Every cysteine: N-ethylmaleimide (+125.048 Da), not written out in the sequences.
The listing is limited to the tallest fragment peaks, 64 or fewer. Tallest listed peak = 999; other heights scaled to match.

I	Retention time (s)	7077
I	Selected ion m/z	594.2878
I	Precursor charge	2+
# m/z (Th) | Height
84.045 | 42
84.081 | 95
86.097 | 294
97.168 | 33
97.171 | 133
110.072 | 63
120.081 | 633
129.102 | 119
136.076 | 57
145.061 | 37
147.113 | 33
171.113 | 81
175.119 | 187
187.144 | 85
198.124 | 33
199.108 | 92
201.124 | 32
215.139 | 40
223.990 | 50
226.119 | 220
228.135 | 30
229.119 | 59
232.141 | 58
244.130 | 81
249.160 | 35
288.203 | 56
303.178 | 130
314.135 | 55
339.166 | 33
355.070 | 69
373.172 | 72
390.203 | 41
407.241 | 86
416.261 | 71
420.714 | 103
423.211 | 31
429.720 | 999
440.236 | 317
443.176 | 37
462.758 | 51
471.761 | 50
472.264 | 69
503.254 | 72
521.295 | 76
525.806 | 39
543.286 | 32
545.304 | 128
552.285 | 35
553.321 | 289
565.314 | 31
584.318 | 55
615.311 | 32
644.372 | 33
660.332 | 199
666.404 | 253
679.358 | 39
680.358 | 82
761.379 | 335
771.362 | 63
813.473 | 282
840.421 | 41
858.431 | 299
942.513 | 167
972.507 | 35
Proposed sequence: [-17.0265]-QAFPTDEQIR
Chance of being right: 99%
Could also be: none close
Theoretical neutral mass: 1186.5619 Da
Cleavages seen: 8 of 9
Measured neutral mass: 1186.561 Da
Peak assignments:
- 84.045: a1
- 86.097: imm. L/I
- 120.081: imm. F
- 171.113: PT-CO internal
- 175.119: y1
- 199.108: PT internal
- 288.203: y2
- 314.135: PTD internal
- 416.261: y3
- 420.714: y7-H2O++
- 429.720: y7++
- 443.176: PTDE internal
- 503.254: y8++
- 545.304: y4
- 660.332: y5
- 761.379: y6
- 840.421: y7-H2O
- 858.431: y7
Probable co-eluting peptide: GSVEFLLHAGR/2 at m/z 593.32, with b2 145.061, y2 232.141, b3 244.130, y3 303.178, b4 373.172, y4 440.236, y5 553.321, y6 666.404, y7 813.473, y8 942.513

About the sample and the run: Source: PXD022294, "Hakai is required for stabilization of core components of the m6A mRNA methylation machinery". The analysed material came from Drosophila melanogaster. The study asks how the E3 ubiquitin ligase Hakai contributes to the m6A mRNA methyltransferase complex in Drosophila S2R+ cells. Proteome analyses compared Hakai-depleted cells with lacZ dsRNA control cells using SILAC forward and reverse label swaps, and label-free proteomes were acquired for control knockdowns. Experimental condition: strain: S2R+; material: cells; genotype: control knockdown (lacZ dsRNA). The digest was prepared with trypsin. Setup: Q Exactive Plus, HCD.